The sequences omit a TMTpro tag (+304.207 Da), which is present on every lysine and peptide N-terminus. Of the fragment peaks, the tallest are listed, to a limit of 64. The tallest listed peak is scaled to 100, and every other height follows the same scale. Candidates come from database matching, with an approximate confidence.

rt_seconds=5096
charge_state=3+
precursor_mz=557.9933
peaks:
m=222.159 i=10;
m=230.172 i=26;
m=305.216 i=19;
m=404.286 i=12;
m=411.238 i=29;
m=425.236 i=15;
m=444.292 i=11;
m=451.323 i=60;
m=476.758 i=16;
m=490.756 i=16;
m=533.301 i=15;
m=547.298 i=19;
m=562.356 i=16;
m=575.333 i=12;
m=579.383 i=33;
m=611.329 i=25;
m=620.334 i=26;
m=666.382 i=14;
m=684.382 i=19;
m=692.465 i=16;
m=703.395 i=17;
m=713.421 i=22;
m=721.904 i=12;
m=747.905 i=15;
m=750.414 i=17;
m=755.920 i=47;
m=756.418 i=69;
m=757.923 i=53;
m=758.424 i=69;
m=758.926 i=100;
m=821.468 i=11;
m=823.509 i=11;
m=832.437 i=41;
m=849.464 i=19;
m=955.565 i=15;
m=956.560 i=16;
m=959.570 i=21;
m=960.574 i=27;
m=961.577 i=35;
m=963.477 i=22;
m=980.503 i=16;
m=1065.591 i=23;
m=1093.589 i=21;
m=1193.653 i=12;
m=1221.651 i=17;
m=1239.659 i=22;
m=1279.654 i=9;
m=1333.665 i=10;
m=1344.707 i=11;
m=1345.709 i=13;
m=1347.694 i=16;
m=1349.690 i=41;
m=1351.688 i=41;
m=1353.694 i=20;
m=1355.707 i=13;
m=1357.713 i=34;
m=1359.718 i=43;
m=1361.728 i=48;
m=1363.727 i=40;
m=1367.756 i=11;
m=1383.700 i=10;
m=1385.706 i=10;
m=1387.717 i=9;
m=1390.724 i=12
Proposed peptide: RMQEMLQK
Probability: 98%
Formula: C59[13C]14H128N16[15N]4O19S2 | Monoisotopic mass: 1670.9457 Da | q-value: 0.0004 | Protein: Septin-5 (Septin5, Q9Z2Q6) | Stretches of unproven order: R1-E4
Annotated peaks:
305.216: intact tag
425.236: b4 2+
451.323: y1
490.756: b5 2+
547.298: b6 2+
562.356: y2-NH3
575.333: b2-NH3
579.383: y2
611.329: b7 2+
692.465: y3
703.395: b3-NH3
821.468: a4
823.509: y4
832.437: b4-NH3
849.464: b4
963.477: b5-NH3
980.503: b5
1065.591: a6
1093.589: b6
1193.653: y7-H2O
1221.651: b7

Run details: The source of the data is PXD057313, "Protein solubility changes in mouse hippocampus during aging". The sample was prepared from Mus musculus. Cleaved with trypsin. Note that the data were acquired on Orbitrap Exploris 480 with HCD fragmentation.